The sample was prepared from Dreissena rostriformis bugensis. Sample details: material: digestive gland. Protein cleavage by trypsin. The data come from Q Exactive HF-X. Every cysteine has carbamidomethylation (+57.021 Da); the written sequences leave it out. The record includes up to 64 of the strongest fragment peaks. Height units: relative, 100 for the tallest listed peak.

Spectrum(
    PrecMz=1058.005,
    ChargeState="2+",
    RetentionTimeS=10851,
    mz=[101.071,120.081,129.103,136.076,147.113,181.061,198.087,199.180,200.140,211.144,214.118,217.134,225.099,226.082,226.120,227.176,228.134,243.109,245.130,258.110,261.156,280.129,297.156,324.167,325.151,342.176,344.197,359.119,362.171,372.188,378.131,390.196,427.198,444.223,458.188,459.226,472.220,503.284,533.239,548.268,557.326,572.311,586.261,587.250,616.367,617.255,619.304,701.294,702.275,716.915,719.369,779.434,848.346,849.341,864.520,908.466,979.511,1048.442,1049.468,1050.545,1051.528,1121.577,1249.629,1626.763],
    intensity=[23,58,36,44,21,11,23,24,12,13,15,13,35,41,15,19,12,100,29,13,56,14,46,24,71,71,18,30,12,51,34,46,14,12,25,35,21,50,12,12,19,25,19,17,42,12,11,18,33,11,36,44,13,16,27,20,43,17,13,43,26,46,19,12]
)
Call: QNVFDDFQAAAEYLIQ(+0.98)NK
Chance of being right: 95%
Elemental formula: C95H139N23O32
Cleavages seen: 14 of 17
Protein match: Prolyl endopeptidase (DPMN_021458, A0A9D4S9Z4)
Position in protein: 519-536
Precursor neutral mass: 2113.995 Da
Order not fixed by the main ion series: Q1-N2, D5-F7
Interpreted peaks:
101.071	a1
120.081	imm F
129.103	y1-H2O
136.076	imm Y
147.113	y1
199.180	internal LI-CO
214.118	internal NV
225.099	b2-H2O
226.082	b2-NH3
227.176	internal LI
243.109	b2
261.156	y2
324.167	b3-H2O
325.151	b3-NH3
342.176	b3
362.171	internal VFD
372.188	y3-H2O
378.131	internal FDD
390.196	y3
472.220	b4-NH3
503.284	y4
586.261	b5-H2O
587.250	b5-NH3
616.367	y5
701.294	b6-H2O
702.275	b6-NH3
779.434	y6
848.346	b7-H2O
849.341	b7-NH3
908.466	y7
979.511	y8
1048.442	b9-NH3
1050.545	y9
1121.577	y10
1249.629	y11
1626.763	y14